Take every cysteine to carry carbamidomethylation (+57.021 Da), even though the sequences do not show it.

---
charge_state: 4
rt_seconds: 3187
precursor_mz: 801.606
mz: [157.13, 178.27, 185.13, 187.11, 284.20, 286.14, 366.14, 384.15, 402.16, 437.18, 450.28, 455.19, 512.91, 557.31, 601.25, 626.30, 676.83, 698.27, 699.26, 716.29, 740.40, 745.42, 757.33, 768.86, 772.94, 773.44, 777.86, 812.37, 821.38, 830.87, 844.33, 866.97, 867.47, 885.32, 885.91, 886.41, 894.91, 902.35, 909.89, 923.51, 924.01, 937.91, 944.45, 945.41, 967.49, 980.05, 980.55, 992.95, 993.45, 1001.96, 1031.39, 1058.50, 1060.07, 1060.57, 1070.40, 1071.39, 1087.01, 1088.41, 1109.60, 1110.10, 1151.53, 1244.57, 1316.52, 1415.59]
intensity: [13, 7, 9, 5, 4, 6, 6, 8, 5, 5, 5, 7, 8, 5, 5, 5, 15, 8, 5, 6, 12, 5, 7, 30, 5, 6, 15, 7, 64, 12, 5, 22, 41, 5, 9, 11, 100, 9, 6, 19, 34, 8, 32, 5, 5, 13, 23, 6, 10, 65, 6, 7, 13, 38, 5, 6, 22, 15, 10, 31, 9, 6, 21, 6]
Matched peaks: [(286.14, "GLD internal"), (384.15, "b(4)-H2O"), (402.16, "b(4)"), (437.18, "FSW(ox) internal"), (450.28, "y(3)"), (455.19, "b(5)-H2O"), (626.30, "y(9)++"), (676.83, "y(10)++"), (698.27, "b(7)-H2O"), (699.26, "b(7)-NH3"), (716.29, "b(7)"), (768.86, "y(11)-H2O++"), (777.86, "y(11)++"), (812.37, "y(12)-H2O++"), (821.38, "y(12)++"), (885.32, "b(9)-NH3"), (885.91, "y(13)-H2O++"), (886.41, "y(13)-NH3++"), (894.91, "y(13)++"), (902.35, "b(9)"), (944.45, "y(14)++"), (992.95, "y(15)-H2O++"), (993.45, "y(15)-NH3++"), (1001.96, "y(15)++"), (1031.39, "b(10)"), (1058.50, "y(16)++"), (1070.40, "b(11)-H2O"), (1071.39, "b(11)-NH3"), (1087.01, "y(17)++"), (1088.41, "b(11)"), (1151.53, "y(18)++"), (1244.57, "y(20)++"), (1316.52, "b(13)"), (1415.59, "b(14)")]
Candidate peptides: {"EGNTANEGEEGLDVFSW(ox)TEEEEREFRK": 0.90}
Matched intensity: 59%
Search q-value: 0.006
Protein match: DNA replication licensing factor MCM2 (MCM2, P29469)
Residues: 460-486
Measured neutral mass: 3202.395 Da

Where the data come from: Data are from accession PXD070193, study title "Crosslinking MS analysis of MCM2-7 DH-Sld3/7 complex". Organism of origin: Saccharomyces cerevisiae. Sample conditions: run type: fraction series; material: purified MCM2-7 double hexamer-Sld3/Sld7 protein complex; treatment: BS3 crosslinking; dose: 5 mM BS3; extract: tryptic peptides, size exclusion enriched crosslinked peptides; fraction: SEC fraction 8. Protease for the digest: trypsin. The instrument in this experiment was Orbitrap Fusion Lumos.